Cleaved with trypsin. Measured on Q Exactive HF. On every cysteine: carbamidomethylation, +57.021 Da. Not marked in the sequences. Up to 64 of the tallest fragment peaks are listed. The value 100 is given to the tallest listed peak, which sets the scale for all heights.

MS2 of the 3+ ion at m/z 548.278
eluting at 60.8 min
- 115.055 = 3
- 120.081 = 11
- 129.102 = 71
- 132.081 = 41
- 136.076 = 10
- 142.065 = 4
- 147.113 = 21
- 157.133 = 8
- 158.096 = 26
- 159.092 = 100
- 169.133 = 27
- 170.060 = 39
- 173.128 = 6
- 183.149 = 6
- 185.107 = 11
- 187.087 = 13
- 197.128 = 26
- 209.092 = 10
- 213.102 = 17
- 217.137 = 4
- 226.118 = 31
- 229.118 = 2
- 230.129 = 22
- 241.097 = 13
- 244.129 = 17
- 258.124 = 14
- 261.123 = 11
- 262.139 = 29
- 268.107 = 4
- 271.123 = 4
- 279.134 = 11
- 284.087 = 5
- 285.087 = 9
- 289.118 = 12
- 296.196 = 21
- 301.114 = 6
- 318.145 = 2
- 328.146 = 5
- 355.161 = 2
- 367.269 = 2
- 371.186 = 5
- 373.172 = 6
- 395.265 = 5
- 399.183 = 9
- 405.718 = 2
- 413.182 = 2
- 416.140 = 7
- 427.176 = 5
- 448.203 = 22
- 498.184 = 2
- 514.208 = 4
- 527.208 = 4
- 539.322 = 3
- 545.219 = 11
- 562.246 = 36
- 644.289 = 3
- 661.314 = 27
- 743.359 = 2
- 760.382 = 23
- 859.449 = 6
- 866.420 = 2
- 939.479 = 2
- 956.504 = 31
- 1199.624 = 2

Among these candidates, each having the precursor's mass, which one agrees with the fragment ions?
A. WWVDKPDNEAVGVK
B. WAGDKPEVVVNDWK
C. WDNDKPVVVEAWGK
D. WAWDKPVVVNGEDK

Candidate D: WAWDKPVVVNGEDK.

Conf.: 99%
Interpreted peaks: y1-H2O at 129.102 | y1 at 147.113 | imm(W) at 159.092 | internal-PV-CO at 169.133 | y3-H2O 2+ at 187.087 | internal-PV at 197.128 | a2 at 230.129 | y2-H2O at 244.129 | b2 at 258.124 | y2 at 262.139 | internal-PVV at 296.196 | internal-NGE at 301.114 | y3-H2O at 373.172 | internal-PVVV at 395.265 | internal-NGED at 416.140 | y4 at 448.203 | y5-NH3 at 545.219 | y5 at 562.246 | y6-NH3 at 644.289 | y6 at 661.314 | y7-NH3 at 743.359 | y7 at 760.382 | y8 at 859.449 | b7-NH3 at 866.420 | y9-NH3 at 939.479 | y9 at 956.504 | y11 at 1199.624